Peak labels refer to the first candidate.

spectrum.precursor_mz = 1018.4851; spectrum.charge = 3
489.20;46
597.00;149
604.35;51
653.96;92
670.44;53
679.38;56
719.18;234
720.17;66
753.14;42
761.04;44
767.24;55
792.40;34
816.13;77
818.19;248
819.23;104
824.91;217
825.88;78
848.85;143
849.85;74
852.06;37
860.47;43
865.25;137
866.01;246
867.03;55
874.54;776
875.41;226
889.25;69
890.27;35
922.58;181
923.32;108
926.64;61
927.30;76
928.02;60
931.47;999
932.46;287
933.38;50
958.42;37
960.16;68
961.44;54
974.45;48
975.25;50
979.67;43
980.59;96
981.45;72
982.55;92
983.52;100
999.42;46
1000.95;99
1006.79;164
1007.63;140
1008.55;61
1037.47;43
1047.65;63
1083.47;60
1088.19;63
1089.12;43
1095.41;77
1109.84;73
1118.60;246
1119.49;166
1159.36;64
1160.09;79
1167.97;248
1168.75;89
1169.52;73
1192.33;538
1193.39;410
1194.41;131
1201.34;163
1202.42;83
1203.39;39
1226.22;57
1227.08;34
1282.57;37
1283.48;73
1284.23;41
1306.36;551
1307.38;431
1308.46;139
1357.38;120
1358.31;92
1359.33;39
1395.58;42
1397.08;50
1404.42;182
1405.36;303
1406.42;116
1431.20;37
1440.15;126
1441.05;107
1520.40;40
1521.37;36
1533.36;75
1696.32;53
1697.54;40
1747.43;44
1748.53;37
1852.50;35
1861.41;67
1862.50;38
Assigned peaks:
ion	m/z
y4	489.20
y6 +DD	719.18
y7 +V	818.19
y9 +NY	1095.41
y10 +P	1192.33
y11 +N	1306.36
y12 +V	1405.36
y13++ +Q	767.24
y14++ +Y	848.85
y17++ +IGV	983.52
b8	889.25
b9 +A	960.16
b11 +QI	1201.34
b13 +GV	1357.38
b13++	679.38
b15++ +YQ	824.91
b16++ +V	874.54
b17++ +N	931.47
b20++ +PNY	1118.60
b21++ +V	1167.97
b25++	1404.42
b26++ +A	1440.15
b16-H2O++	865.25
y6 isotope	720.17
y7 isotope	819.23
b8 isotope	890.27
y10 isotope	1193.39
b11 isotope	1202.42
y11 isotope	1307.38
b13 isotope	1358.31
y12 isotope	1406.42
Sequences that fit:
1. VHTSAETYAQIGVYQVNPNYVDDGWAR, 99%
Monoisotopic mass: 3052.4315 Da | Cleavages seen: 15 of 26 | Neutral mass: 3052.433 Da

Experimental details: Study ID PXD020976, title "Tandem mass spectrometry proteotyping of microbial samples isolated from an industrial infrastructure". Digestion enzyme: trypsin. The data come from LTQ Orbitrap. MS2 resolution: low (0.5 m/z tolerance).